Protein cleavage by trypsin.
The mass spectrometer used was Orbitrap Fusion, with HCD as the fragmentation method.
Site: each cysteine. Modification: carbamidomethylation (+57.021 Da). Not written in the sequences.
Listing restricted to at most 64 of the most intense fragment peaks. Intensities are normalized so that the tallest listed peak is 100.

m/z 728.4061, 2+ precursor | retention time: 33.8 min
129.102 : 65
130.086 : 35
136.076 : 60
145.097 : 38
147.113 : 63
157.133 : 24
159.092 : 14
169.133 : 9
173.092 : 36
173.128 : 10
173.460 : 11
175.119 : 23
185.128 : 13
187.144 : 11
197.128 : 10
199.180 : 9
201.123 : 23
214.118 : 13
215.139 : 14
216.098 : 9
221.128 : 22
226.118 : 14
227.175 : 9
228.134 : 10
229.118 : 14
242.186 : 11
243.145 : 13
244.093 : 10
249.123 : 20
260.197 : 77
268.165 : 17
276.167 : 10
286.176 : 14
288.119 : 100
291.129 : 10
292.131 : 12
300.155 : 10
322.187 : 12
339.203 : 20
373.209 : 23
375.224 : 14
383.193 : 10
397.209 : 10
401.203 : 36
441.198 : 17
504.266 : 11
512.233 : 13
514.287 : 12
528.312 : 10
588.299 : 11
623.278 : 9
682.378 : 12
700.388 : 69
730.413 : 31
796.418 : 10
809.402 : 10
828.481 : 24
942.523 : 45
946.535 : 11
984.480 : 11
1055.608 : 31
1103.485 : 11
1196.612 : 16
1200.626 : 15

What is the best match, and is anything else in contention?
- TADLLNKPVEDLK: 99%

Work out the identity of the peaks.
129.10 (y1-H2O) | 130.09 (y1-NH3) | 145.10 (a2) | 147.11 (y1) | 169.13 (int PV-CO) | 173.09 (b2) | 197.13 (int PV) | 199.18 (int LL-CO) | 201.12 (int DL-CO) | 227.18 (int LL) | 228.13 (int LN) | 229.12 (int DL) | 242.19 (y2-H2O) | 243.15 (int NK) | 260.20 (y2) | 288.12 (b3) | 300.16 (int ADL) | 373.21 (a4) | 375.22 (y3) | 383.19 (b4-H2O) | 401.20 (b4) | 441.20 (int PVED) | 504.27 (y4) | 514.29 (b5) | 528.31 (y9++) | 682.38 (y6-H2O) | 700.39 (y6) | 828.48 (y7) | 942.52 (y8) | 1055.61 (y9) | 1196.61 (b11)

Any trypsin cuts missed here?
Zero.

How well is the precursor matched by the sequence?
The calculated m/z comes out at 728.4063, for an error of -0.3 ppm.

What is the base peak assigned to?
Identity of m/z 288.119: b3 - the first 3 residues (TAD), charge 1+.